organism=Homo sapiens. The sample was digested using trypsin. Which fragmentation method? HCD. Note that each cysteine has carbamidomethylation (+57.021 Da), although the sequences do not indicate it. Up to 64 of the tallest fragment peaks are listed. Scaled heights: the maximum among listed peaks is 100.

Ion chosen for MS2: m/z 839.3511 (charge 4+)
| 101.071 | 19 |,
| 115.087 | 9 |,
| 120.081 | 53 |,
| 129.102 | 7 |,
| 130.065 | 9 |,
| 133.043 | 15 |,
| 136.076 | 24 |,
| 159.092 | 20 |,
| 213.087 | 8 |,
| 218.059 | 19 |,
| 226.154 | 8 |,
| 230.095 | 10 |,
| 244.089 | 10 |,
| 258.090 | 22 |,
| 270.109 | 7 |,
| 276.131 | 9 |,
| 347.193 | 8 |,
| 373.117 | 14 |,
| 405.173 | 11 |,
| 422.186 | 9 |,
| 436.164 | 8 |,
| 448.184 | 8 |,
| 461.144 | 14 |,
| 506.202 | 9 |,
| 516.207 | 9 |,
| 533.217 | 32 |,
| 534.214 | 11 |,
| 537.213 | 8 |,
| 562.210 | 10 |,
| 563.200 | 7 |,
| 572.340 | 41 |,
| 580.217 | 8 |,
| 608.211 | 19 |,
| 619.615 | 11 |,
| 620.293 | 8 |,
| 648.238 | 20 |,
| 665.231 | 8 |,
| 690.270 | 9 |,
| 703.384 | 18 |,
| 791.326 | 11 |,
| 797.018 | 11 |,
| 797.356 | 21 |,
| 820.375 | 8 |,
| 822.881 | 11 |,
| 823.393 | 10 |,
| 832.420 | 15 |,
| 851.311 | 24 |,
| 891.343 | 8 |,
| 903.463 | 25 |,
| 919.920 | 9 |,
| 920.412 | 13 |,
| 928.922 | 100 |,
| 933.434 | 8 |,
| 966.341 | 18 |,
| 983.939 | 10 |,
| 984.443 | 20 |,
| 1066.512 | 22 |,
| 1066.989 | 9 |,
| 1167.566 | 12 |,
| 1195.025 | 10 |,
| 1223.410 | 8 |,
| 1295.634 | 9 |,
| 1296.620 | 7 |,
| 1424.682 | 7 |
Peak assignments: 101.071 = Q immonium | 120.081 = F immonium | 129.102 = y1-18 | 130.065 = y2-17(2+) | 133.043 = C(cam) immonium | 136.076 = Y immonium | 159.092 = W immonium | 213.087 = internal DP | 218.059 = b2 | 226.154 = internal PK | 230.095 = internal PC-28 | 258.090 = internal PC | 270.109 = internal PDG | 347.193 = y3 | 373.117 = internal DPC | 436.164 = internal CFQ | 448.184 = internal QDFG | 461.144 = b4 | 506.202 = internal DFGW | 533.217 = internal PCFQ | 562.210 = internal PDGYE | 572.340 = y5 | 580.217 = a5 | 608.211 = b5 | 619.615 = y16(3+) | 665.231 = b6 | 690.270 = internal PDGYEQ | 703.384 = y6 | 797.018 = y20(3+) | 797.356 = y20(3+)+i | 822.881 = y14(2+) | 832.420 = y7 | 851.311 = b7 | 903.463 = y8 | 919.920 = y16-18(2+) | 920.412 = y16-17(2+) | 928.922 = y16(2+) | 966.341 = b8 | 983.939 = y17-18(2+) | 984.443 = y17-17(2+) | 1066.512 = y9 | 1167.566 = y10 | 1195.025 = y20(2+) | 1223.410 = b10 | 1295.634 = y11 | 1424.682 = y12
Candidate: GCQDFGWDPCFQPDGYEQTYAEMPKAEK (confidence 0.99)
Mods: only the fixed ones | Formula: C147H204N36O49S3 | Calculated mass: 3353.3740 Da | Intensity explained: 82% | Protein: Inosine triphosphate pyrophosphatase (ITPA, Q9BY32) | Protein positions: 145-172 | Taxon: Homo sapiens | Order not shown by the fragments: G1-C2, Q3-D4, P9-C10, F11-Q12, P13-D14, G15-Y16, P24-K25, A26-K28